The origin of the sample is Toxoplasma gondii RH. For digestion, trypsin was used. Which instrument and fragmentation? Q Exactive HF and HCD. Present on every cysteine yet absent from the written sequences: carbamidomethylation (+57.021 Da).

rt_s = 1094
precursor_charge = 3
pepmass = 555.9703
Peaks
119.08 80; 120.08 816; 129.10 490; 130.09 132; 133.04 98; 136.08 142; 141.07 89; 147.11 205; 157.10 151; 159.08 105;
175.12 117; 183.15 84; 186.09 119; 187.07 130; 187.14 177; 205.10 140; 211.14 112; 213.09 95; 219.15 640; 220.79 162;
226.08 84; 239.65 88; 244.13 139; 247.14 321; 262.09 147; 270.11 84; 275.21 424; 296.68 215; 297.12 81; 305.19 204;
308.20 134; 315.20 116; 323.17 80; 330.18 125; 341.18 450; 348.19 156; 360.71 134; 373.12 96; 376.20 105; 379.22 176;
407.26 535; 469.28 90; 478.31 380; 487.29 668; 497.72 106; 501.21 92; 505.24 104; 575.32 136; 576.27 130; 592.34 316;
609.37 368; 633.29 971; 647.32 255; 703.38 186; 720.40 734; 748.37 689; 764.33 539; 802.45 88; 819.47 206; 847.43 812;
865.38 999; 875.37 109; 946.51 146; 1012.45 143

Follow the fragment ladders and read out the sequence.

For the precursor at m/z 555.9703 in charge state 3+, the neutral mass is 1664.889 Da.

y ions in order from the C-terminus, measured from water plus a proton (19.018):
y1 147.11: +128.09 = K
y2 275.21: +128.10 = K
y4 487.29: +212.08 = maybe D + P; order not shown
y5 647.32: +160.03 = C(+57.02)
y6 748.37: +101.05 = T
y7 847.43: +99.06 = V
y8 946.51: +99.08 = V
Delta (MH+ - last y): 719.39 = a gap that this step does not resolve

Stepping through the b ions from the N-terminus, beginning from a proton (1.007):
b? 308.20: +307.19 = a gap that this step does not resolve
b? 407.26: +99.06 = V
b? 478.31: +71.05 = A
b? 592.34: +114.03 = N
b? 720.40: +128.06 = Q
b? 819.47: +99.07 = V

Combined: {307.19}VANQVVTC{212.08}KK. These steps give only the mass of each gap.

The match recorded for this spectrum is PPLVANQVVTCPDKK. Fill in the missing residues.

- PPL: calculated 307.190, observed 307.19
- PD: calculated 212.080, observed 212.08
Its calculated mass is 1664.892 Da, and the precursor gives 1664.889.

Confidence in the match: near certain
Fragment ions: y(7) (847.43) | b(7) (720.40) | y(6) (748.37) | y(4) (487.29) | b(4) (407.26) | y(1)-H2O (129.10) | PDK internal (341.18) | y(2) (275.21) | b(5) (478.31) | b(6) (592.34) | y(5) (647.32) | b(8) (819.47) | y(1) (147.11) | b(7)-NH3 (703.38) | y(8) (946.51) | b(6)-NH3 (575.32) | b(3) (308.20) | y(1)-NH3 (130.09) | imm. C(cam) (133.04) | CPD internal (373.12) | CPDK internal (501.21) | y(4)-H2O (469.28) | b(8)-NH3 (802.45)